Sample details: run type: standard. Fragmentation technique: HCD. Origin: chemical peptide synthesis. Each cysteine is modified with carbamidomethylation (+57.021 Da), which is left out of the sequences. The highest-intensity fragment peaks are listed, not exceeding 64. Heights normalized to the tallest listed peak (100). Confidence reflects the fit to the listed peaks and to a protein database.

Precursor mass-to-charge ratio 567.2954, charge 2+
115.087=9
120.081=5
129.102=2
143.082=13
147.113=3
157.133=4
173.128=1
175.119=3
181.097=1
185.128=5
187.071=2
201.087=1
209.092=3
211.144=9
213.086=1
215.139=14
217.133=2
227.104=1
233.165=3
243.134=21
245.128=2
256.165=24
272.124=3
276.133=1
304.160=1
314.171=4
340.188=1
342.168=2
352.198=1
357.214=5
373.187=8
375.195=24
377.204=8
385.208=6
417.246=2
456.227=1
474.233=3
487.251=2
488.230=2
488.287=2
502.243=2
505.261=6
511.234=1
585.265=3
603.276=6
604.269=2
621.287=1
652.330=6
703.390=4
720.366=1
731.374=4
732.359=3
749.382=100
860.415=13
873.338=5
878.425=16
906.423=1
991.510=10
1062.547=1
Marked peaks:
m/z 147.11: y1
m/z 377.20: y3
m/z 505.26: y4
m/z 652.33: y5
m/z 749.38: y6
m/z 375.20: y6++
m/z 878.43: y7
m/z 991.51: y8
m/z 1062.55: y9
m/z 143.08: b2
m/z 256.17: b3
m/z 385.21: b4
m/z 129.10: y1-H2O
m/z 487.25: y4-H2O
m/z 488.23: y4-NH3
m/z 731.37: y6-H2O
m/z 732.36: y6-NH3
m/z 860.42: y7-H2O
m/z 115.09: a2
m/z 357.21: a4
m/z 157.13: AL-CO internal
m/z 185.13: AL internal
m/z 209.09: EP-H2O internal
m/z 215.14: LE-CO internal
m/z 217.13: PF-CO internal
m/z 227.10: EP internal
m/z 243.13: LE internal
m/z 245.13: PF internal
m/z 276.13: FQ internal
m/z 314.17: ALE internal
m/z 340.19: LEP internal
m/z 373.19: PFQ internal
m/z 474.23: PFQT internal
m/z 603.28: PFQTE internal
m/z 120.08: imm(F)
Peptide: AALEPFQTEK - 99%
Chemical formula: C51H80N12O17
Calculated mass: 1132.5764 Da
Error: -0.2 ppm
Explained intensity: 86%
Neutral mass: 1132.576 Da
Order not shown by the fragments: T8-E9